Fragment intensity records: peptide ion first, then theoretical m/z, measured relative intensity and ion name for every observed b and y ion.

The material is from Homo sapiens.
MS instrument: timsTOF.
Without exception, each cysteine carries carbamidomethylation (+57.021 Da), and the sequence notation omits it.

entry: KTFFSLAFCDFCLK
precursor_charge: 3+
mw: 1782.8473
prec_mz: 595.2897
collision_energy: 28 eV
peak_mz: [524.287,567.296,630.791,724.403,795.440,842.354,989.422]
I: [999,278,562,457,318,529,437]
label: ["b4","y4","y10(2+)","b6","b7","y6","y7"]

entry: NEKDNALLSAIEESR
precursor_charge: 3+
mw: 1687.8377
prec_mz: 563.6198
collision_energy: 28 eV
peak_mz: [262.151,372.188,391.194,393.193,449.735,452.740,487.215,493.251,509.282,520.236,601.258,633.320,649.833,672.295,704.357,714.354,785.379,791.389,898.463,904.473,985.495,1017.557,1056.532]
I: [469,204,746,938,296,752,259,592,154,931,617,518,721,629,555,555,993,475,240,314,999,450,561]
label: ["y2","b3","y3","b7(2+)","b8(2+)","y8(2+)","b4","b9(2+)","y9(2+)","y4","b5","y5","b12(2+)","b6","y6","b13(2+)","b7","y7","b8","y8","b9","y9","b10"]

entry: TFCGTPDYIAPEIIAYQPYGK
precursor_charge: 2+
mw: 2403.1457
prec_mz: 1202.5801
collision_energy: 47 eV
peak_mz: [367.198,464.250,567.223,592.309,755.372,826.409,939.493,942.366,1055.450,1126.487,1278.673,1349.710,1462.794]
I: [647,815,767,999,368,983,264,368,232,679,791,863,248]
label: ["y3","y4","b5","y5","y6","y7","y8","b8","b9","b10","y11","y12","y13"]

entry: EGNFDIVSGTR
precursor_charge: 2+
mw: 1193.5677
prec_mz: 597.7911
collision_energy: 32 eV
peak_mz: [301.114,333.188,420.220,448.183,519.289,563.210,632.373,676.294,747.400,775.362,894.468,1008.511,1065.532]
I: [268,315,452,296,999,206,682,104,641,185,606,140,173]
label: ["b3","y3","y4","b4","y5","b5","y6","b6","y7","b7","y8","y9","y10"]

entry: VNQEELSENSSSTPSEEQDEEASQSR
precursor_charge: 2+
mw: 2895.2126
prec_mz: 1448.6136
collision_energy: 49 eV
peak_mz: [548.279,600.262,713.346,800.378,1130.496,1405.608,1491.619]
I: [999,442,990,460,362,239,221]
label: ["y5","b5","b6","b7","b10","b13","y13"]